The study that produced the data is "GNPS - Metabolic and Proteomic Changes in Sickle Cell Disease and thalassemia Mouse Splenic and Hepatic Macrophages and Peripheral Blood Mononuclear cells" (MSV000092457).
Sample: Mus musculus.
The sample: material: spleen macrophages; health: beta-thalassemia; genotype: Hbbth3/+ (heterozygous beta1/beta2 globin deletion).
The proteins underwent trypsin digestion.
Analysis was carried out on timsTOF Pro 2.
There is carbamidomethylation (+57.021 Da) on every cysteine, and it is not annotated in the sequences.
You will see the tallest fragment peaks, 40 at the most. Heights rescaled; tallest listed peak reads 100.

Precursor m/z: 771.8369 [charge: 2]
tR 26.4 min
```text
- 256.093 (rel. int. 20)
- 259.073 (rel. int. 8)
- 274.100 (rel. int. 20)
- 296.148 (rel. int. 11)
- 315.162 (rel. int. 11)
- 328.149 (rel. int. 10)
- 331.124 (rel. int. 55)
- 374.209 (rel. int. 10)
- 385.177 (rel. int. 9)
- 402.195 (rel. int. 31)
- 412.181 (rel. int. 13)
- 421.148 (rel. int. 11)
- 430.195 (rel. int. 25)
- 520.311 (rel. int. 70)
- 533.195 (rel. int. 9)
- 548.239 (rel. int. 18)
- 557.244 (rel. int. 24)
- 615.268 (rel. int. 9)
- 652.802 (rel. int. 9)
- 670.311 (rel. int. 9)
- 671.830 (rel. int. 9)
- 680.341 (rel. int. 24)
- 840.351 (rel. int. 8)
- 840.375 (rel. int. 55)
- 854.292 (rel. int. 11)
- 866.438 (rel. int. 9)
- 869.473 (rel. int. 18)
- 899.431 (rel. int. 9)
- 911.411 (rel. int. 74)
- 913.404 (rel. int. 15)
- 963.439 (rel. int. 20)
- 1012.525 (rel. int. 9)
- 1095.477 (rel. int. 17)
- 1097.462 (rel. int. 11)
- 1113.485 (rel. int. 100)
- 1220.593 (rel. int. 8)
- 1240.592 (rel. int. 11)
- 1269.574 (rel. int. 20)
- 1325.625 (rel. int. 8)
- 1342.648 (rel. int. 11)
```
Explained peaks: 520.311 y4 | 680.341 y5 +C | 840.375 y6 +C | 911.411 y7 +A | 1113.485 y8 +W[Oxidation] | 557.244 y8^2+ | 1269.574 y10 +GV | 274.100 b3 +DSA | 331.124 b4 +G | 430.195 b5 +V | 256.093 b3-18 | 412.181 b5-18 | 402.195 a5 | 374.209 internal PYL
Rank 1: DSAGVW[Oxidation]ACCPYLK
Conf.: fairly high, 90%
Error: -3.3 ppm
Matched intensity: 65%
Bonds covered: 7 of 12
Source protein: Progranulin (Grn, P28798)
Protein positions: 532-544
Observed mass: 1541.659 Da